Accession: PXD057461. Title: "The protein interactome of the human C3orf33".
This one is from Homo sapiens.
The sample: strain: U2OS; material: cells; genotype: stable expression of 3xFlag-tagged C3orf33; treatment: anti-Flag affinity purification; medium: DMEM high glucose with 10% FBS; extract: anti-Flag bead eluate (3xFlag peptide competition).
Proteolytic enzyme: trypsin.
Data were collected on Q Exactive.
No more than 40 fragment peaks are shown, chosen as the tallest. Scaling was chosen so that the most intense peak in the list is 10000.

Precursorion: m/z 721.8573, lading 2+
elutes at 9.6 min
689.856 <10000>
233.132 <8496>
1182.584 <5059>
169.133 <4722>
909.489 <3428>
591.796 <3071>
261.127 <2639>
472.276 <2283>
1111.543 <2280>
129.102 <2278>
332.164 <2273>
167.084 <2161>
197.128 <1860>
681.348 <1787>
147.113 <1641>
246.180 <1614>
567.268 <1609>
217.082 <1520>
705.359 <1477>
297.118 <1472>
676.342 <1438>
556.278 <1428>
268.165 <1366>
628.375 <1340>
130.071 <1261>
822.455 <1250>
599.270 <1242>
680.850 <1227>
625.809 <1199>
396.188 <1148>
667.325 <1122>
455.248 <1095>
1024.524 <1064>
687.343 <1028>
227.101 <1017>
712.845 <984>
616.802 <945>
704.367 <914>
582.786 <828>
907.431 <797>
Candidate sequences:
1. M[Oxidation]IASDSH[Carbamidomethyl]RPEVK 0.90
Modified residues: oxidation on M1 and carbamidomethylation on H7
Elemental formula: C59H99N19O21S
Monoisotopic mass: 1441.6984 Da
Backbone bonds with an ion: 9 of 11
Protein match: Bcl-2-associated transcription factor 1 (BCLAF1, Q9NYF8)
Organism: Homo sapiens
Order not fixed by the main ion series: M1-I2, P9-E10
Peak labels:
129.10: y1-H2O
147.11: y1
197.13: b2-CH4SO
227.10: int PE
233.13: a2
246.18: y2
261.13: b2
268.17: b3-CH4SO
332.16: b3
455.25: y7++
472.28: y4
556.28: y9++
582.79: y10-H2O++
591.80: y10++
599.27: b10++
628.38: y5
689.86: precursor-CH4SO++
712.85: precursor-H2O++
822.46: y6
907.43: b8-CH4SO
909.49: y7
1024.52: y8
1111.54: y9
1182.58: y10